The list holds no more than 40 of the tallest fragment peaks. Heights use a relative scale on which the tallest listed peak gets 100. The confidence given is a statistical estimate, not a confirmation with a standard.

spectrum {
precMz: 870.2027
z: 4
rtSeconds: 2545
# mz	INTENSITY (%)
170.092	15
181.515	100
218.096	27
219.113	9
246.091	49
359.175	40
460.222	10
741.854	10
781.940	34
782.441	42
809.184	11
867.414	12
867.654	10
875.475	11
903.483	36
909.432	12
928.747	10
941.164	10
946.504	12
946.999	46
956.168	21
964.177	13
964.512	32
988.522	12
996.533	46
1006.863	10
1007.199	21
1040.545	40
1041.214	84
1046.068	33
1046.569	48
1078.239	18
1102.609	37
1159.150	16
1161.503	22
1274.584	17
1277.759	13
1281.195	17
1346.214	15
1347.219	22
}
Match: NMITGAAQMDGAILVVSGADGPMPQTKEHILLAK
Assignment confidence: 90%
Calculated mass: 3476.7830 Da
Precursor mass error: -0.4 ppm
Explained intensity: 64%
Bonds covered: 13 of 33
From protein: Elongation factor Tu, chloroplastic (tufA, P17746)
Residues: 91-124
Organism: Chlamydomonas reinhardtii
Precursor neutral mass: 3476.782 Da
Order not shown by the fragments: N1-M2, G5-A6, A7-Q8, M9-A12, G18-D20, G21-M23, P24-K34
Explained peaks: 218.096 a2 | 246.091 b2 | 359.175 b3 | 460.222 b4 | 781.940 y14²⁺ | 782.441 y14²⁺+i | 903.483 y17²⁺ | 946.999 y18²⁺ | 964.177 y28³⁺ | 964.512 y28³⁺+i | 996.533 y19²⁺ | 1006.863 y30³⁺ | 1007.199 y30³⁺+i | 1040.545 y31³⁺ | 1046.068 y20²⁺ | 1046.569 y20²⁺+i | 1078.239 y32³⁺ | 1102.609 y21²⁺ | 1159.150 y22²⁺ | 1161.503 b12 | 1274.584 b13 | 1277.759 y11 | 1346.214 y26²⁺

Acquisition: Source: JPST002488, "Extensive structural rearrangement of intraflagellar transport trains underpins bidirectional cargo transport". Derived from Chlamydomonas reinhardtii. Proteins were cut into peptides with trypsin. MS used: Orbitrap Eclipse.